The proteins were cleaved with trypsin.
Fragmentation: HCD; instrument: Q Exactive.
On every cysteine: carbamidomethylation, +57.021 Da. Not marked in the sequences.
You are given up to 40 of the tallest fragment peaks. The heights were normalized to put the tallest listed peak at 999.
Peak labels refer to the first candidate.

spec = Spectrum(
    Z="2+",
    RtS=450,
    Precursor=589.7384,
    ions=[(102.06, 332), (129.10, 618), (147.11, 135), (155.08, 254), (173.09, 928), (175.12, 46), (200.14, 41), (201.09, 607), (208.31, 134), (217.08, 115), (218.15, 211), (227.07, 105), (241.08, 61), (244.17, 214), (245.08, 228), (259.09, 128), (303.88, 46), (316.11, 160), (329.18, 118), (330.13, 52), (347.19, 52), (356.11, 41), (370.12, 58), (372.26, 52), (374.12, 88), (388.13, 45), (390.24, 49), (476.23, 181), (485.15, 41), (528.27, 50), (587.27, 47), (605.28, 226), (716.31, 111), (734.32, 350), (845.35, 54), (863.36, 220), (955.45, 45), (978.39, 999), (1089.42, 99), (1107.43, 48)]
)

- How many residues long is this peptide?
  10 amino acid residues.

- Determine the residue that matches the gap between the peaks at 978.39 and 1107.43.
  A residue mass of 129.04, that of glutamate (E), matches the observed gap of 129.04.

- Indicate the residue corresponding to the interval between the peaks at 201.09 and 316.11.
  It works out to 115.02, which fits aspartate (D) (residue mass 115.03).

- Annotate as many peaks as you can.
  y1 = 147.11; y2 = 218.15; y3 = 347.19; y4 = 476.23; y5 = 605.28; y6 = 734.32; y7 = 863.36; y8 = 978.39; y9 = 1107.43; b2 = 201.09; b3 = 316.11; y1-18 = 129.10; y2-18 = 200.14; y3-18 = 329.18; y5-18 = 587.27; y6-18 = 716.31; y7-18 = 845.35; y9-18 = 1089.42; a2 = 173.09; ED-28 internal = 217.08; ED-18 internal = 227.07; EE-18 internal = 241.08; ED internal = 245.08; EE internal = 259.09; EEA internal = 330.13; EDE-18 internal = 356.11; EEE-18 internal = 370.12; EDE internal = 374.12; EEE internal = 388.13; imm. E = 102.06

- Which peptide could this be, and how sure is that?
  AEDEEEEEAK - confident, 99%

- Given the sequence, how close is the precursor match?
  The error is 0.0 ppm relative to the theoretical m/z of 589.7384.

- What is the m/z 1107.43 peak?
  Ion: y9. m/z: 1107.43. Corresponds to the last 9 residues (EDEEEEEAK), charge 1+.

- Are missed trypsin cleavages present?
  No, none.

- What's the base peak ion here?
  The ion y8 gives the peak at m/z 978.39; it corresponds to the last 8 residues (DEEEEEAK), charge 1+.